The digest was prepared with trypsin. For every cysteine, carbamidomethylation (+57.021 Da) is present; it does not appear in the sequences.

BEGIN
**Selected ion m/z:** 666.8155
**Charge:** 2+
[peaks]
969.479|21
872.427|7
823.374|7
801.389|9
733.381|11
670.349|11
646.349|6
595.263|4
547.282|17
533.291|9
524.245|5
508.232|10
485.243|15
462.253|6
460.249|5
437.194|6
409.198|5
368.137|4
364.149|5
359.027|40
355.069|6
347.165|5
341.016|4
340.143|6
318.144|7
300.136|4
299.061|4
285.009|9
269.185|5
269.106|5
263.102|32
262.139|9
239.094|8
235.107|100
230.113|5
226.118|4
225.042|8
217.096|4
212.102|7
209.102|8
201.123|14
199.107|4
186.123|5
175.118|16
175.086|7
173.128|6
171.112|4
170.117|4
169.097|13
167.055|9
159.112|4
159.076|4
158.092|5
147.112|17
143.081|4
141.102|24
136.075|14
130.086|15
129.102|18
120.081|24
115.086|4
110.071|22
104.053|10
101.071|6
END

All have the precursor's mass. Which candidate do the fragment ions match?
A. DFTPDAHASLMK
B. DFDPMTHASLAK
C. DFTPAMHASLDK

C. The counts of b and y ions that match are 6 for A, 2 for B and 11 for C.

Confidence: almost certain, 99%
Interpreted peaks:
235.107,a2
263.102,b2
141.102,int(PA-28)
120.081,imm. F
110.071,imm. H
969.479,y9
129.102,y1-18
147.112,y1
130.086,y1-17
485.243,y9^2
201.123,int(SL)
169.097,int(PA)
670.349,y6
508.232,int(PAMHA)
104.053,imm. M
801.389,y7
533.291,y5
262.139,y2
209.102,int(HA)
872.427,y8
437.194,int(PAMH)
462.253,y4
340.143,int(AMH)
173.128,int(SL-28)
269.106,int(MH)
364.149,b3
199.107,int(TP)
300.136,int(PAM)
595.263,int(PAMHAS)
171.112,int(TP-28)
159.076,int(AS)